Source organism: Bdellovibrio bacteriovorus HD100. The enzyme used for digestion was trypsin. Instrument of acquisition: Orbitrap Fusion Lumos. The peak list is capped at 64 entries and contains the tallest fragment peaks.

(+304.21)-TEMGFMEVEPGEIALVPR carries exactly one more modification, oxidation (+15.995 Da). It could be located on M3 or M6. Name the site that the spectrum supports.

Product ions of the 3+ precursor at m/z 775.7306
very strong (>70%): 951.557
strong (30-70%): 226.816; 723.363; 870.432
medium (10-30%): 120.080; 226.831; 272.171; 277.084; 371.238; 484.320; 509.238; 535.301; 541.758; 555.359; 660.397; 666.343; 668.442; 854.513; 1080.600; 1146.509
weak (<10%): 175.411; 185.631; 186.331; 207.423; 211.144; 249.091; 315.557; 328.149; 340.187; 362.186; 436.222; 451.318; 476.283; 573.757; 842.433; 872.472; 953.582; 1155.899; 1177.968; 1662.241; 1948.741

The ion evidence from b3 at 666.343, b4 at 723.363 and b5 at 870.432 matches a modified M6 and not a modification on M3. M6 bears the modification, and the peptide is (+304.21)-TEMGFM(+15.99)EVEPGEIALVPR.

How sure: 0.99
Interpreted peaks:
  120.08 imm(F)
  249.09 internal M(+15.99)E-CO
  272.17 y2
  277.08 internal M(+15.99)E
  371.24 y3
  476.28 y9++
  484.32 y4
  535.30 b2
  555.36 y5
  666.34 b3
  668.44 y6
  723.36 b4
  842.43 a5
  854.51 y8
  870.43 b5
  951.56 y9
  1080.60 y10
  1146.51 b7